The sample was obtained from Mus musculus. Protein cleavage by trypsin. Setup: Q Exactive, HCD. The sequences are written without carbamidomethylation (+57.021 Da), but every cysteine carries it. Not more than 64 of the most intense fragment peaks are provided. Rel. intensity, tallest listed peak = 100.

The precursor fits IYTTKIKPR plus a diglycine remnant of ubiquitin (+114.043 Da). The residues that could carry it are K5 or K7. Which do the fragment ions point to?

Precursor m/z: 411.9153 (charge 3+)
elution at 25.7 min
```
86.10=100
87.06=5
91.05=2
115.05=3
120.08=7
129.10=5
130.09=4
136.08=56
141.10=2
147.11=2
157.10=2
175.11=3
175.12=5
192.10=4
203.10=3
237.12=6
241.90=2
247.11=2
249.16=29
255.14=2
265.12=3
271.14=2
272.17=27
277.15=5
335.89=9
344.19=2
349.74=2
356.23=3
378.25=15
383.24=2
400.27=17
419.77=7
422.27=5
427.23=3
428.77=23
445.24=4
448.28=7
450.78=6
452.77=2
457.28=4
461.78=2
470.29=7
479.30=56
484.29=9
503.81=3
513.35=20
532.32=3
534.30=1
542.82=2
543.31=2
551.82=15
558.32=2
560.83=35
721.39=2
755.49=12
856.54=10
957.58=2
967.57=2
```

The modification is placed on K5, which gives IYTTK[+114.0429]IKPR. The assignment to K5 agrees with y3 at 400.27, y4 at 513.35 and b5 at 721.39, while the assignment to K7 does not.

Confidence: near certain, 99%
What each peak is: 86.10 imm. L/I | 136.08 imm. Y | 479.30 y7^2+ | 560.83 y8^2+ | 249.16 a2 | 272.17 y2 | 428.77 y6^2+ | 513.35 y4 | 400.27 y3 | 551.82 y8-H2O^2+ | 378.25 y5^2+ | 755.49 y5 | 856.54 y6 | 470.29 y7-H2O^2+ | 419.77 y6-H2O^2+ | 237.12 int. YT-CO | 175.12 y1 | 277.15 b2 | 457.28 int. TK[+114.0429]I | 445.24 int. TTK[+114.0429] | 175.11 int. TT-CO | 265.12 int. YT | 356.23 int. K[+114.0429]I | 427.23 int. TTK[+114.0429]-H2O | 203.10 int. TT | 721.39 b5 | 247.11 int. YT-H2O | 957.58 y7 | 383.24 y3-NH3 | 255.14 y2-NH3 | 558.32 int. TTK[+114.0429]I | 344.19 int. TK[+114.0429]